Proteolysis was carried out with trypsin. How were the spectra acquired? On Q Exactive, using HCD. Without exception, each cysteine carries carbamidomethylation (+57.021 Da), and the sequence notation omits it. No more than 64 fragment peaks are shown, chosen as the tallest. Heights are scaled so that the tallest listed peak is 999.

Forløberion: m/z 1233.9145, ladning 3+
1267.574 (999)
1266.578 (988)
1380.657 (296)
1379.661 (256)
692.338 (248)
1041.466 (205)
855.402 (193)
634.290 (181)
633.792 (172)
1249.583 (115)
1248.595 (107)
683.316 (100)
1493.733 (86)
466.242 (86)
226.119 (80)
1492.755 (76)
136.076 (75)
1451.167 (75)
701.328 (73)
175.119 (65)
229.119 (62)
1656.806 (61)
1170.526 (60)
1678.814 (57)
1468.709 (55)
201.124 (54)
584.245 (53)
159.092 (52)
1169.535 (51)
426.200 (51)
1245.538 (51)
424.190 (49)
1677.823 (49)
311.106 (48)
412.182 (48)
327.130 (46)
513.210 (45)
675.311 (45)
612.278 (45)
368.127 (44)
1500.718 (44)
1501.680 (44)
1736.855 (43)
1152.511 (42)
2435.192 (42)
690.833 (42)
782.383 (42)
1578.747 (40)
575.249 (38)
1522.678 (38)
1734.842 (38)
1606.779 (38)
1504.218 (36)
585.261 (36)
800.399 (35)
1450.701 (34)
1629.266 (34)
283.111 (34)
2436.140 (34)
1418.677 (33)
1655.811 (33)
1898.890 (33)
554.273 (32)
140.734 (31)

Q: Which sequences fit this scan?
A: VEGGTWAVYERPNFAGYM(+15.99)YILPQGEYPEYQR
Confidence in the match: 0.99

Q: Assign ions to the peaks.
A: 1267.574 is y10 13C, 1266.578 is y10, 1380.657 is y11 13C, 1379.661 is y11, 692.338 is y5, 1041.466 is y8, 855.402 is y6, 634.290 is y10++ 13C, 633.792 is y10++, 1248.595 is b11, 683.316 is b7-H2O, 466.242 is y3, 226.119 is internal PQ, 1492.755 is y12, 136.076 is immonium Y, 701.328 is b7, 175.119 is y1, 229.119 is b2, 1656.806 is y13 13C, 201.124 is a2, 159.092 is immonium W, 1169.535 is y9, 426.200 is b5-H2O, 424.190 is internal M(+15.99)YI, 311.106 is internal YM(+15.99), 412.182 is internal PQGE, 675.311 is y5-NH3, 612.278 is b6-H2O, 368.127 is internal GYM(+15.99), 782.383 is b8-H2O, 575.249 is internal PQGEY, 1734.842 is b16, 1606.779 is b14, 585.261 is y9++, 800.399 is b8, 283.111 is internal YM(+15.99)-CO, 1655.811 is y13